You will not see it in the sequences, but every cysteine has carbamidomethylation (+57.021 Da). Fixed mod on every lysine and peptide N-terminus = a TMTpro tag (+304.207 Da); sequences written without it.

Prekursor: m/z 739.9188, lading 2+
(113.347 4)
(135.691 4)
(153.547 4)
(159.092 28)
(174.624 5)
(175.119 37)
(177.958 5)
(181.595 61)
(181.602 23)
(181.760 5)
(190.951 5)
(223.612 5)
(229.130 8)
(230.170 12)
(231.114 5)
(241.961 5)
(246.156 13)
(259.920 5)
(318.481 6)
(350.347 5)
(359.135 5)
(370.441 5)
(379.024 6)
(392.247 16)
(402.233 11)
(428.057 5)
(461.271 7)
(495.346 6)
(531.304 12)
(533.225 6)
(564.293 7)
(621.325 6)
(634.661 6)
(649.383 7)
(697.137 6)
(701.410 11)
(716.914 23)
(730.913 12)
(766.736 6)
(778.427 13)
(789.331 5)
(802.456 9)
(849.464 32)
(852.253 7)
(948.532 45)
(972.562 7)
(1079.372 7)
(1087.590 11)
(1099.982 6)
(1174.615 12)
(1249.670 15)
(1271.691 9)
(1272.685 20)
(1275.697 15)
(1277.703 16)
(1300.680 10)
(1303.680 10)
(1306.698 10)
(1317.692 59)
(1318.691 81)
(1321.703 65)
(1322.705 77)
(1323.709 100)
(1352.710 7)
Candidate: SS(fo)GLTAVWVAR
Match confidence: 80%
Next best: SSGLT(fo)AVWVAR (prob. 5%)
Localization is not certain.
Protein match: Coatomer subunit alpha (Copa, Q8CIE6) | Protein positions: 413-423 | Protein's organism: Mus musculus | Measured neutral mass: 1477.823 Da
Fragment assignments for the leading candidate: 159.092 is immonium W, 175.119 is y1+, 229.130 is y2-NH3+, 246.156 is y2+, 392.247 is b1+, 531.304 is y4+, 564.293 is b3+, 701.410 is y6+, 730.913 is prec-H2O++, 778.427 is b5+, 802.456 is y7+, 849.464 is b6+, 948.532 is b7+, 972.562 is y9+, 1087.590 is y10+

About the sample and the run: This sample is of Mus musculus origin. Recorded for this sample: material: liver; mixed channels: liver from 8 mouse strains (129S1/SvImJ, A/J, C57BL/6J, CAST/EiJ, NOD/ShiLtJ, NZO/HlLtJ, PWK/PhJ, WSB/EiJ). The digest was prepared with trypsin. Fragmentation was carried out by HCD, with Orbitrap Eclipse as the instrument.